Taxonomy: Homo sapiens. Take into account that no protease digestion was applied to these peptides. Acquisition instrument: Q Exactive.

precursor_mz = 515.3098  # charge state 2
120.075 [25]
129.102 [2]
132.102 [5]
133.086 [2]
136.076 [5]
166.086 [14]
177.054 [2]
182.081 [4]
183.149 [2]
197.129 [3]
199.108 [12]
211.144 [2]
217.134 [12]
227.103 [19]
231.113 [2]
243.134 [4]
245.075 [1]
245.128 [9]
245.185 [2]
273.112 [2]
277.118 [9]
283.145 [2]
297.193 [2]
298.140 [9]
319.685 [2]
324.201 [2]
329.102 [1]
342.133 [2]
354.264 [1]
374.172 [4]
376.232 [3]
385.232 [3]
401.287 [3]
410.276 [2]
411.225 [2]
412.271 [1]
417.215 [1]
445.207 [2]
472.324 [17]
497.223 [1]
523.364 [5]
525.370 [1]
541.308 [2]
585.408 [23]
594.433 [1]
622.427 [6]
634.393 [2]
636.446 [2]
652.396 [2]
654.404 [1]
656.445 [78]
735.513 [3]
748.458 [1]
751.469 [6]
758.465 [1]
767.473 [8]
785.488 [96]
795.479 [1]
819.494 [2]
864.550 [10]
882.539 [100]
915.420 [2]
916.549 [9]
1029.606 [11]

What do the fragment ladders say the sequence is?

For precursor m/z 515.3098 and charge 2+: neutral mass 1028.605 Da.

y-ion ladder, read starting at the C-terminus, from H2O plus a proton (19.018):
y1 132.102: +113.084 = L/I
y2 245.185: +113.083 = L/I
y3 401.287: +156.102 = R
y4 472.324: +71.037 = A
y5 585.408: +113.084 = L/I
y6 656.445: +71.037 = A
y7 785.488: +129.043 = E
y8 882.539: +97.051 = P
Beyond the last y ion, up to the whole peptide (MH+): 147.07 = F

Beginning at a proton (1.007), read the b ions from the N-terminus:
b2 245.128: +244.121 = perhaps F + P, or L/I + M (order unknown)
b3 374.172: +129.044 = E
b4 445.207: +71.035 = A

The peptide FPEALARLL is the match, with a theoretical mass of 1028.602 Da. Telling L from I takes more than these masses.

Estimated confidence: 99%
Identified fragments:
  882.539 y(8)+
  785.488 y(7)+
  656.445 y(6)+
  585.408 y(5)+
  227.103 int PE
  472.324 y(4)+
  199.108 int PE-CO
  217.134 a(2)+
  1029.606 precursor+
  298.140 int PEA
  245.128 b(2)+
  767.473 y(7)-H2O+
  132.102 y(1)+
  374.172 b(3)+
  401.287 y(3)+
  445.207 b(4)+
  411.225 int PEAL
  245.185 y(2)+
  417.215 a(4)+
Apparently also in the isolation window: LPAKILVEF/2 at m/z 515.33, with y(1)+ 166.086, b(2)+ 211.144, b(4)+ 410.276, b(5)+ 523.364, b(6)+ 636.446, b(7)+ 735.513, y(6)+ 748.458, y(7)+ 819.494, b(8)+ 864.550, y(8)+ 916.549